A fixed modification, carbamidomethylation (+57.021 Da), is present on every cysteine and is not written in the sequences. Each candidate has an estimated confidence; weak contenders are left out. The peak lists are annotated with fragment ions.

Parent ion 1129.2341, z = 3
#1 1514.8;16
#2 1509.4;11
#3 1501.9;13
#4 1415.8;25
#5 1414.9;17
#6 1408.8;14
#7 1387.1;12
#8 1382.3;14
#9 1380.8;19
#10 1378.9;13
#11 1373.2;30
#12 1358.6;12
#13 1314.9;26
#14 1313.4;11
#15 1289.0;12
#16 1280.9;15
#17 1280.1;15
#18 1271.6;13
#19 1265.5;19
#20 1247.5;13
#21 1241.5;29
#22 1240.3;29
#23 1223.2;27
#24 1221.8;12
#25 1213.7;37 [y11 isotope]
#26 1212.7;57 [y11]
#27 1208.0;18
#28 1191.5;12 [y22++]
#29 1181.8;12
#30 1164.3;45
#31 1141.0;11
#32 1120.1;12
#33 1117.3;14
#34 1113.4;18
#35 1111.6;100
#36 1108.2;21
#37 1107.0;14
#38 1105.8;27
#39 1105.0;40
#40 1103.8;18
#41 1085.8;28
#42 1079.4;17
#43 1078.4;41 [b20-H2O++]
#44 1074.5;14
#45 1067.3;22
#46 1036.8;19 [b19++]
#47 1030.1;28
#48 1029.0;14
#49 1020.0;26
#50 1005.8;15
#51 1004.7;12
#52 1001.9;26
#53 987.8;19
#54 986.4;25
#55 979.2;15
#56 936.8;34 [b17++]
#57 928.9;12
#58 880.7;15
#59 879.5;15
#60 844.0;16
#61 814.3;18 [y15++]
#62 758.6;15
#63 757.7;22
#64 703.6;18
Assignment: FGSGWAWLVVNNGQLEIVTTPNQDNPLTEGK isolated at M+1 - 30%; FGSGWAWLVVNN[Deamidated]GQLEIVTTPNQDNPLTEGK - 15%; FGSGWAWLVVNNGQLEIVTTPN[Deamidated]QDNPLTEGK - 5%

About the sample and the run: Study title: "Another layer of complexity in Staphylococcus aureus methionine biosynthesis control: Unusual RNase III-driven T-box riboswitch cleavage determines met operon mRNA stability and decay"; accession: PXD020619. Taxonomy: Staphylococcus aureus subsp. aureus str. Newman. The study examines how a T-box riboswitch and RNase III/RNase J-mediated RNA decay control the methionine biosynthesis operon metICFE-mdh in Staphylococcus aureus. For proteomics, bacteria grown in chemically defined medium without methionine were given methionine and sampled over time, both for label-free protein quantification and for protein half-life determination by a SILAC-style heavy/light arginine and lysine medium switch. enzyme=trypsin. Note that fragmentation was by CID. MS2 resolution: low (0.5 m/z tolerance).